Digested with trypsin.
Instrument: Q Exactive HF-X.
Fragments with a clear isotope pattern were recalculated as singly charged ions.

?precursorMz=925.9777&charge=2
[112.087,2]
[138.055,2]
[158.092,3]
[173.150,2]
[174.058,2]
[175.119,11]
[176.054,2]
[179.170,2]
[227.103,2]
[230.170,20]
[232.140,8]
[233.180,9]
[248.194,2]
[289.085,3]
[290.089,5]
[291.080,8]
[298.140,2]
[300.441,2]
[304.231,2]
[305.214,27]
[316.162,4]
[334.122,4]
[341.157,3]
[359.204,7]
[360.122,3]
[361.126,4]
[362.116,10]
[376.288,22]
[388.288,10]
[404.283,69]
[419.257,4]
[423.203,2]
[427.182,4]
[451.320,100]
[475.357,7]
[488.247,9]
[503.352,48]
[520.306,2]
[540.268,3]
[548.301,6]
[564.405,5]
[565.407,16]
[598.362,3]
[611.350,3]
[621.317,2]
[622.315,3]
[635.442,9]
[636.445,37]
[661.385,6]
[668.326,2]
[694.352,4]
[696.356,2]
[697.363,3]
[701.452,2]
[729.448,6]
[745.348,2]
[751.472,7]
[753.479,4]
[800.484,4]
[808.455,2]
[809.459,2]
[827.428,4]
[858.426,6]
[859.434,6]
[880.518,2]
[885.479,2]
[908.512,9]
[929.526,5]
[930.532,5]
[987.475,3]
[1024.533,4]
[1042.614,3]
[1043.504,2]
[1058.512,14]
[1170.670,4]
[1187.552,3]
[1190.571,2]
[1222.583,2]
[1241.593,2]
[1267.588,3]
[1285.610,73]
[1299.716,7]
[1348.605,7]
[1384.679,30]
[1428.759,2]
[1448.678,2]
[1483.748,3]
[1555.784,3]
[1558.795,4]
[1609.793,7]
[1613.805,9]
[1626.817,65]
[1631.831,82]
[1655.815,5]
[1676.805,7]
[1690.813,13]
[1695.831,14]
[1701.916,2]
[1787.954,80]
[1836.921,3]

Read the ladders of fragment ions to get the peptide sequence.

The neutral mass of the precursor (m/z 925.9777, 2+) is 1849.941 Da.

y ladder, starting at 19.018 for water plus a proton, read from the C-terminus:
y1 175.119: +156.101 = R
y3 423.203: +248.084 = possibly M(+15.99) + T (order not shown)
y? 1348.605: +925.402 = a gap of unknown composition
Delta mass, final y ion to intact peptide (MH+): 502.34 = tentatively V + V, after taking off the terminal +304.21

b ions, from the N-terminus, starting at a proton (1.007):
b1 404.283: +403.276 = V with the terminal +304.21
b2 503.352: +99.069 = V
b4 729.448: +226.096 = possibly E + P (order not shown)
b5 800.484: +71.036 = A
b6 929.526: +129.042 = E
b7 1042.614: +113.088 = L/I
b8 1170.670: +128.056 = Q
b9 1299.716: +129.046 = E
b10 1428.759: +129.043 = E
MH+ minus water minus the last b ion: 404.18 = a gap of unknown composition

These steps get as far as (+304.21)-VV(226.096 Da)AELQEE(248.084 Da)R, leaving the gaps open. L = Leu or Ile.

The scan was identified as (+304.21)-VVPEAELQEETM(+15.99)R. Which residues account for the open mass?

Gap 226.096 -> PE (226.095)
Gap 248.084 -> TM(+15.99) (248.083)
The whole peptide comes to 1849.942 Da, against 1849.941 measured.

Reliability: very strong, 99%
Identified fragments: 175.119 is y1; 423.203 is y3; 1348.605 is y11; 404.283 is b1; 503.352 is b2; 729.448 is b4; 800.484 is b5; 929.526 is b6; 1042.614 is b7; 1170.670 is b8; 1299.716 is b9; 1428.759 is b10; 158.092 is y1-17; 359.204 is y3-64; 488.247 is y4-64; 745.348 is y6-64; 858.426 is y7-64; 987.475 is y8-64; 1058.512 is y9-64; 1187.552 is y10-64; 376.288 is a1; 475.357 is a2; 701.452 is a4; 112.087 is R-17 immonium; 305.214 is cleaved tag; 859.434 is y7-64 isotope; 930.532 is b6 isotope